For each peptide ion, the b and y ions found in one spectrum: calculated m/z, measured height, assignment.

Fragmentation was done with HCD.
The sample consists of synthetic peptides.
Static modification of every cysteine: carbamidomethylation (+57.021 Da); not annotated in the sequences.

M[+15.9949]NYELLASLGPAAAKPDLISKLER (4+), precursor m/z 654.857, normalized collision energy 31
175.1190 , 11.2 y1
249.1571 , 3.0 y6³⁺
262.0856 , 18.5 b2
316.6899 , 3.6 y5²⁺
417.2456 , 7.2 y3
425.1489 , 11.9 b3
471.2804 , 4.1 y13³⁺
503.6313 , 47.7 y14³⁺
522.6385 , 38.5 y15³⁺
535.8138 , 13.6 y9²⁺
554.1915 , 9.5 b4
560.3332 , 12.7 y16³⁺
589.3439 , 14.5 y17³⁺
599.8613 , 6.3 y10²⁺
613.0229 , 14.1 y18³⁺
632.3726 , 14.0 y5
635.3799 , 10.4 y11²⁺
650.7176 , 5.6 y19³⁺
667.2756 , 14.4 b5
670.8984 , 19.7 y12²⁺
688.4123 , 5.0 y20³⁺
706.4170 , 14.8 y13²⁺
754.9434 , 72.0 y14²⁺
780.3597 , 6.5 b6
783.4541 , 100.0 y15²⁺
785.7809 , 5.9 y22³⁺
839.9962 , 12.3 y16²⁺
851.3968 , 10.4 b7
883.5121 , 31.7 y17²⁺
919.0307 , 27.1 y18²⁺
938.4288 , 7.2 b8
975.5728 , 9.2 y19²⁺
1070.6205 , 28.9 y9

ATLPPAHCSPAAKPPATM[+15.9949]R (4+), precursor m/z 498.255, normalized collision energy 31
173.0921 , 22.8 b2
175.1190 , 4.4 y1
212.1047 , 2.1 y3²⁺
296.1496 , 5.2 y5²⁺
344.6760 , 95.7 y6²⁺
352.5271 , 5.7 y10³⁺
408.7234 , 4.0 y7²⁺
468.2238 , 2.0 b9²⁺
479.7606 , 2.8 y9²⁺
480.5676 , 3.4 y13³⁺
494.2391 , 6.4 y4
504.2466 , 2.4 y14³⁺
528.2869 , 18.8 y10²⁺
536.5975 , 36.7 y15³⁺
568.9485 , 100.0 y16³⁺
571.8030 , 5.6 y11²⁺
591.2919 , 34.2 y5
606.6432 , 4.2 y17³⁺
651.8183 , 6.4 y12²⁺
688.3447 , 76.1 y6
720.3477 , 6.7 y13²⁺
755.8663 , 3.1 y14²⁺
804.3927 , 23.9 y15²⁺
816.4396 , 1.9 y7
852.9191 , 4.8 y16²⁺
887.4767 , 2.1 y8
1055.5667 , 2.1 y10

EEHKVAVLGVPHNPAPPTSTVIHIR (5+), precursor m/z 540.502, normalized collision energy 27
175.1190 , 2.0 y1
213.1346 , 1.9 y3²⁺
259.0925 , 0.8 b2
269.6766 , 4.4 y4²⁺
288.2030 , 2.2 y2
312.1610 , 0.3 b5²⁺
319.2108 , 1.9 y5²⁺
341.8697 , 0.3 y9³⁺
347.6796 , 1.1 b6²⁺
369.7347 , 1.7 y6²⁺
374.2206 , 17.0 y10³⁺
396.1514 , 1.2 b3
397.2138 , 4.3 b7²⁺
413.2507 , 2.5 y7²⁺
425.2619 , 10.6 y3
430.2506 , 4.4 y12³⁺
432.9068 , 2.6 b12³⁺
453.7558 , 6.4 b8²⁺
463.7745 , 1.0 y8²⁺
468.2649 , 1.7 y13³⁺
470.9211 , 15.6 b13³⁺
482.2665 , 3.3 b9²⁺
503.2720 , 3.9 b14³⁺
512.3009 , 12.3 y9²⁺
513.9512 , 0.4 y14³⁺
524.2463 , 1.1 b4
526.9511 , 10.2 b15³⁺
531.8007 , 4.5 b10²⁺
538.3460 , 17.8 y4
546.3021 , 7.6 y15³⁺
559.3020 , 0.8 b16³⁺
560.8273 , 100.0 y10²⁺
579.3250 , 0.4 y16³⁺
580.3271 , 0.9 b11²⁺
596.3458 , 2.2 y11²⁺
598.3321 , 5.2 y17³⁺
623.3148 , 1.8 b5
625.3355 , 0.6 b18³⁺
636.0268 , 3.0 y18³⁺
637.4144 , 4.8 y5
644.8723 , 9.1 y12²⁺
648.8566 , 2.6 b12²⁺
694.3519 , 2.1 b6
701.8937 , 1.2 y13²⁺
705.8781 , 4.3 b13²⁺
738.4621 , 2.3 y6
770.4232 , 0.4 y14²⁺
789.9230 , 7.5 b15²⁺
793.4203 , 2.8 b7
818.9495 , 0.8 y15²⁺
825.4941 , 3.7 y7
906.5043 , 0.4 b8
926.5418 , 1.9 y8
937.4996 , 0.4 b18²⁺
963.5258 , 0.7 b9
1023.5945 , 3.5 y9
1062.5942 , 1.0 b10
1120.6473 , 2.4 y10